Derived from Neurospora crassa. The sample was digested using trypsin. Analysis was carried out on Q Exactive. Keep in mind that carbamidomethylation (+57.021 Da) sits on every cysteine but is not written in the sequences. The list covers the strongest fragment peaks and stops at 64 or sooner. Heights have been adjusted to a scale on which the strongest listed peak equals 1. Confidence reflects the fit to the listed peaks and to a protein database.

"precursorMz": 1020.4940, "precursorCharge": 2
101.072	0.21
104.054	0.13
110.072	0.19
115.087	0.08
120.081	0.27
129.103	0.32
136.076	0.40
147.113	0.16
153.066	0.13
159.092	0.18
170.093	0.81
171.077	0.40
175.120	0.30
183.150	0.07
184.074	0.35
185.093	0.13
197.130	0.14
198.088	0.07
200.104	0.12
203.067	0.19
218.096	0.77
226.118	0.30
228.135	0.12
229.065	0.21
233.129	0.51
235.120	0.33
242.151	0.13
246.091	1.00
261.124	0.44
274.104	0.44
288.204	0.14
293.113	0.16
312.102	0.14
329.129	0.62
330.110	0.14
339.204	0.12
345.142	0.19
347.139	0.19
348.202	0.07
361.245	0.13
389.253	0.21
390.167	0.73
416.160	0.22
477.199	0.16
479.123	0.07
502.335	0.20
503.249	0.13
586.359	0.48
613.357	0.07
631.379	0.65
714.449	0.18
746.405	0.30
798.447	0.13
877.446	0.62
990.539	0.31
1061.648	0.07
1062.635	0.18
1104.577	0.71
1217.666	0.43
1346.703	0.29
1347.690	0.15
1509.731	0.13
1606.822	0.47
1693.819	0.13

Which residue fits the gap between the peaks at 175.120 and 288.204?
Between the peaks lies a gap of 113.084, matching leucine or isoleucine (L/I), for which the residue mass is 113.084.

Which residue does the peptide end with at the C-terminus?
Arginine [R].

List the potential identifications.
  NMTSPYEINLMDELTLR (0.99)

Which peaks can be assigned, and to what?
- imm. M, 104.054
- imm. Y, 136.076
- y1, 175.120
- int(SP), 185.093
- a2, 218.096
- int(IN), 228.135
- b2-NH3, 229.065
- int(PY-CO), 233.129
- b2, 246.091
- int(PY), 261.124
- y2, 288.204
- int(YE), 293.113
- b3-H2O, 329.129
- b3-NH3, 330.110
- b3, 347.139
- y3, 389.253
- int(PYE), 390.167
- b4-H2O, 416.160
- int(SPYE), 477.199
- y4, 502.335
- int(PYEI), 503.249
- y5, 631.379
- y6, 746.405
- y7, 877.446
- y8, 990.539
- y9, 1104.577
- y10, 1217.666
- y11, 1346.703
- y13, 1606.822

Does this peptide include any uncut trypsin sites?
Zero.

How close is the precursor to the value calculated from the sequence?
The calculated m/z comes out at 1020.4925, for an error of +1.5 ppm.

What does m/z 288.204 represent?
m/z 288.204 is assigned as y2, that is, the last 2 residues (LR), charge 1+.